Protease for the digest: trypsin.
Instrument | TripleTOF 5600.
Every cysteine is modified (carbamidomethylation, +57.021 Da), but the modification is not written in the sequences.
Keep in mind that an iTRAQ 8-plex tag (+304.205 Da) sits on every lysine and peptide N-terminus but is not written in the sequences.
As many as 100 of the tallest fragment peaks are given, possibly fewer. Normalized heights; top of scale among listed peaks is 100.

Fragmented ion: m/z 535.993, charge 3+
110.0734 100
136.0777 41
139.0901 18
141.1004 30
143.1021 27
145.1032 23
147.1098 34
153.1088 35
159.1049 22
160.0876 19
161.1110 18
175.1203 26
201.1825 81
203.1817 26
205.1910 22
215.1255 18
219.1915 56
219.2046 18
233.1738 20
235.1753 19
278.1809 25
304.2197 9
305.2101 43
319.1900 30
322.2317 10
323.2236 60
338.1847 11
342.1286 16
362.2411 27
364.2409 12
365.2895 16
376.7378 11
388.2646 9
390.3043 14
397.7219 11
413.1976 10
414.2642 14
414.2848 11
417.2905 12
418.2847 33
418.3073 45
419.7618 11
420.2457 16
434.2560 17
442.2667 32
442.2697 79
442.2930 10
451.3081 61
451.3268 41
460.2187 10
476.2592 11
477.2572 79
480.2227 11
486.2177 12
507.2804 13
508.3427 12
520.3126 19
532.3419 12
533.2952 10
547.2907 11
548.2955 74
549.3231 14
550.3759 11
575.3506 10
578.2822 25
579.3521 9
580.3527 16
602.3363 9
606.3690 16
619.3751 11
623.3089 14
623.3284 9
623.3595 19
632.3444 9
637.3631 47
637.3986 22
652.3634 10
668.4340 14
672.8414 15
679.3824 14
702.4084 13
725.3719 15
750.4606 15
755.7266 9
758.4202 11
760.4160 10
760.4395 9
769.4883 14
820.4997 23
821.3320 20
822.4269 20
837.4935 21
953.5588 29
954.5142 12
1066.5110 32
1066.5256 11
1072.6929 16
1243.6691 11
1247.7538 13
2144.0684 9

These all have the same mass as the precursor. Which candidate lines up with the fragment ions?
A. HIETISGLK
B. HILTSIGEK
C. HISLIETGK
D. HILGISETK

B; HILTSIGEK. Matched ions (b and y): 3 for A, 9 for B, 4 for C and 4 for D.

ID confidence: 0.99
Fragment ions: 451.3268 is y1; 580.3527 is y2; 319.1900 is y3^2; 750.4606 is y4; 837.4935 is y5; 442.2697 is b1; 278.1809 is b2^2; 668.4340 is b3; 769.4883 is b4; 619.3751 is y3-H2O; 419.7618 is b5-H2O^2; 414.2848 is a1; 110.0734 is immonium H; 305.2101 is whole tag